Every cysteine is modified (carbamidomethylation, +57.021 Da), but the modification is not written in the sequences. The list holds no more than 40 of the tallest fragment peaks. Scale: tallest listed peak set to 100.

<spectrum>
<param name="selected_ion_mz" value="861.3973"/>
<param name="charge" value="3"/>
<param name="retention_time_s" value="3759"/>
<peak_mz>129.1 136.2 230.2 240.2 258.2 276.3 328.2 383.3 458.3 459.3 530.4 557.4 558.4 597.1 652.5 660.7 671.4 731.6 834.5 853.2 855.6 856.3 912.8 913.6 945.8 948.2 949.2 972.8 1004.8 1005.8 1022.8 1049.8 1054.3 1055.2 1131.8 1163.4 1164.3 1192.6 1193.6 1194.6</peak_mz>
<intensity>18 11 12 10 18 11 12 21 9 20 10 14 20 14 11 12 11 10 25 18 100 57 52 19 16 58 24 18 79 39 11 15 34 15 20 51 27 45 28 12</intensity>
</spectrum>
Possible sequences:
1) QESMVLADM(ox)QLKPGEAWGYCPR (confidence 90%)
Modified residues: oxidation on M9; Elemental formula: C111H172N30O35S3; Calculated monoisotopic mass: 2581.1764 Da; Bond coverage: 7 of 21; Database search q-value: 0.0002
Peak annotations: 1004.8 is y17^2+, 948.2 is y16^2+, 912.8 is y15^2+, 1163.4 is y20^2+, 1192.6 is y10, 1054.3 is y18^2+, 1193.6 is y10 iso1, 459.3 is b4-NH3, 258.2 is b2, 597.1 is y10^2+, 660.7 is y11^2+, 328.2 is b3-NH3, 230.2 is a2, 671.4 is b6-NH3, 652.5 is y5 or y11-NH3^2+, 136.2 is Imm-Y, 240.2 is b2-H2O, 458.3 is b4-H2O

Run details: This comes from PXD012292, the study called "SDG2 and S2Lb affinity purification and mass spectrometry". The material is from Arabidopsis thaliana. The sample: material: seedlings; time: 10 days old. Proteolytic enzyme: trypsin. Source instrument: Orbitrap Fusion. Expect fragment mass errors of up to 0.5 m/z.